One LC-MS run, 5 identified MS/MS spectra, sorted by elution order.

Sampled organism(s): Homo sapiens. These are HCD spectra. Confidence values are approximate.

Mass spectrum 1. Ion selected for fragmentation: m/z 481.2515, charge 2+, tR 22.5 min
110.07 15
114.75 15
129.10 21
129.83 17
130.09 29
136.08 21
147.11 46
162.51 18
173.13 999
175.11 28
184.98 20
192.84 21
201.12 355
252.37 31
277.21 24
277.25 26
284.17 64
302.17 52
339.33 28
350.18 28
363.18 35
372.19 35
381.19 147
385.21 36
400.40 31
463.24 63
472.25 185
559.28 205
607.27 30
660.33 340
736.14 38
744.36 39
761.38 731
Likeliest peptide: SLTTSSTHK (confident)
Assigned peaks: 173.13 = a2, 761.38 = y7, 201.12 = b2, 660.33 = y6, 559.28 = y5, 472.25 = y4, 381.19 = y7++, 284.17 = y2, 302.17 = b3, 147.11 = y1, 744.36 = y7-NH3, 385.21 = y3, 372.19 = y7-H2O++, 130.09 = y1-NH3, 129.10 = y1-H2O, 110.07 = immonium H

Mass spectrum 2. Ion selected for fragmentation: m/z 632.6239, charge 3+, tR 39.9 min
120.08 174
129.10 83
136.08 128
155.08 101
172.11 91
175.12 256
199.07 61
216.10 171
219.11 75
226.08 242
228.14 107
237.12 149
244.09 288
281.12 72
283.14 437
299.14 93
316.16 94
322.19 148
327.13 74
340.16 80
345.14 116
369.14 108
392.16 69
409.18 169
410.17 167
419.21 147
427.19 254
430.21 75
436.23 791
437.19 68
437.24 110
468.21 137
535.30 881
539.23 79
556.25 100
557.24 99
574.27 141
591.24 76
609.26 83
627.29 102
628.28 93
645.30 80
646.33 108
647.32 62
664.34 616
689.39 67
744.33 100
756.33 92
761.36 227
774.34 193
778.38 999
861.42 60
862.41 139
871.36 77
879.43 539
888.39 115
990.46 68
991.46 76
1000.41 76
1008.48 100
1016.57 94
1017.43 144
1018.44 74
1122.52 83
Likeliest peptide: SGPGQFAENETNEVNFR (confident)
Assigned peaks: 778.38 = y6, 535.30 = y4, 436.23 = y3, 664.34 = y5, 879.43 = y7, 283.14 = int(PGQ), 244.09 = int(EN), 175.12 = y1, 427.19 = b5, 226.08 = int(EN-H2O), 761.36 = y6-NH3, 774.34 = b8, 120.08 = immonium F, 216.10 = int(TN), 409.18 = b5-H2O, 410.17 = b5-NH3, 322.19 = y2, 419.21 = y3-NH3, 1017.43 = b10, 574.27 = b6, 862.41 = y7-NH3, 345.14 = int(NET), 888.39 = b9, 646.33 = y5-H2O, 627.29 = b7-H2O, 155.08 = int(GP), 556.25 = b6-H2O, 1008.48 = y8, 557.24 = b6-NH3, 299.14 = b4, 628.28 = b7-NH3, 756.33 = b8-H2O, 1122.52 = y9, 340.16 = int(GPGQ), 645.30 = b7, 871.36 = b9-NH3, 1000.41 = b10-NH3, 991.46 = y8-NH3, 219.11 = int(FA), 430.21 = int(PGQF), 327.13 = int(NET-H2O), 281.12 = b4-H2O, 990.46 = y8-H2O, 647.32 = y5-NH3, 861.42 = y7-H2O

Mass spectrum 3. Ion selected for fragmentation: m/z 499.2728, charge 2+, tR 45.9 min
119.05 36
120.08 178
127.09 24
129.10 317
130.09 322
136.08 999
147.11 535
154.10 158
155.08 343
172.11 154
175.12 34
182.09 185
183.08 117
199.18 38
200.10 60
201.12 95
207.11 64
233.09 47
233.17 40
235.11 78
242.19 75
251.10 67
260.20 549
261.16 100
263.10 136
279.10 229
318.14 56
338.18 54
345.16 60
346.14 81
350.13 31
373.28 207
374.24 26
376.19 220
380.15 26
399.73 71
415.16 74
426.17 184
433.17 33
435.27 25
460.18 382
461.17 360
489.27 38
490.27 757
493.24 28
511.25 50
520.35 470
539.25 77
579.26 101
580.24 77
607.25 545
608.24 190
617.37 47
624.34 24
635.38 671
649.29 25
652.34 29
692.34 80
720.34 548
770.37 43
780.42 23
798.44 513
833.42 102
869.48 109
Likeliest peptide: QAYDFLLK (confident)
Assigned peaks: 136.08 = immonium Y, 490.27 = precursor-H2O++, 635.38 = y5, 260.20 = y2, 720.34 = b6-H2O, 607.25 = b5-H2O, 147.11 = y1, 798.44 = y6, 520.35 = y4, 460.18 = b4-H2O, 461.17 = b4-NH3, 130.09 = y1-NH3, 129.10 = y1-H2O, 279.10 = int(YD), 376.19 = int(DFL), 373.28 = y3, 182.09 = b2-H2O, 426.17 = int(YDF), 120.08 = immonium F, 172.11 = a2, 263.10 = int(DF), 183.08 = b2-NH3, 869.48 = y7, 833.42 = b7-H2O, 261.16 = int(FL), 346.14 = b3-NH3, 235.11 = int(AY), 539.25 = int(YDFL), 242.19 = y2-H2O, 399.73 = y6++, 251.10 = int(YD-CO), 207.11 = int(AY-CO), 345.16 = b3-H2O, 200.10 = b2, 617.37 = y5-H2O, 233.17 = int(FL-CO), 489.27 = int(DFLL), 350.13 = int(AYD), 374.24 = int(FLL), 780.42 = y6-H2O

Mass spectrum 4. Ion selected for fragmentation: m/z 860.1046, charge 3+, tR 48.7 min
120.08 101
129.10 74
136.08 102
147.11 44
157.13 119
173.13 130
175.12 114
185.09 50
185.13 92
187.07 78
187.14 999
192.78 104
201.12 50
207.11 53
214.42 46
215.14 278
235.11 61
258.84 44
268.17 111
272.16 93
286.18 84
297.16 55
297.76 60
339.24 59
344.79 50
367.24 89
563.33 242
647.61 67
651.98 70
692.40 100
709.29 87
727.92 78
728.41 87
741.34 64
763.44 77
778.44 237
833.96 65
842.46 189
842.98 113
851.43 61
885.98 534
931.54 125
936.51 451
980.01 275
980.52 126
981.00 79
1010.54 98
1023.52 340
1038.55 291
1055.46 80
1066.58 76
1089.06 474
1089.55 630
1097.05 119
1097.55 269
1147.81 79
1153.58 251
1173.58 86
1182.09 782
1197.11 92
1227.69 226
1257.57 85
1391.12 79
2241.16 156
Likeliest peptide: [+43.0058]-LGEC[+57.0215]GFTSQTARPQAPATVGLAFR (confident)
Assigned peaks: 885.98 = y17++, 936.51 = y18++, 1038.55 = y20++, 563.33 = y5, 778.44 = y15++, 1227.69 = y12, 842.46 = y16++, 931.54 = y9, 175.12 = y1, 120.08 = immonium F, 692.40 = y13++, 272.16 = int(ATV), 727.92 = y14++, 763.44 = y7, 129.10 = a1, 833.96 = y16-NH3++, 297.16 = int(PQA)

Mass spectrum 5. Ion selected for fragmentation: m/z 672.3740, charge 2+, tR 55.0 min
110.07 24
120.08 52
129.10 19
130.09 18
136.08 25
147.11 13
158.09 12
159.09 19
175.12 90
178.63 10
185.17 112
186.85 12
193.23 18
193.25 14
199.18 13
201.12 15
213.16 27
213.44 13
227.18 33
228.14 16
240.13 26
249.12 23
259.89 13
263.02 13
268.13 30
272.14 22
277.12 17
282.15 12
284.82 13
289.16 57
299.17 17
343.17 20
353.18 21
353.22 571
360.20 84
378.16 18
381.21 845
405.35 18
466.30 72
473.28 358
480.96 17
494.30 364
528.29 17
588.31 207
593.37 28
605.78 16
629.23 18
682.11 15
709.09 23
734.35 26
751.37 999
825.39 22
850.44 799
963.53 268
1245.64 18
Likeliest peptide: [-17.0265]-QGVILVYDIANR (confident)
Assigned peaks: 751.37 = y6, 381.21 = b4, 850.44 = y7, 353.22 = a4, 494.30 = b5, 473.28 = y4, 963.53 = y8, 588.31 = y5, 185.17 = int(VI-CO), 175.12 = y1, 360.20 = y3, 466.30 = a5, 289.16 = y2, 227.18 = int(IL), 268.13 = b3, 593.37 = b6, 213.16 = int(VI), 734.35 = y6-NH3, 240.13 = a3, 136.08 = immonium Y, 272.14 = y2-NH3, 343.17 = y3-NH3, 378.16 = int(VYD), 299.17 = int(IAN), 199.18 = int(IL-CO), 158.09 = y1-NH3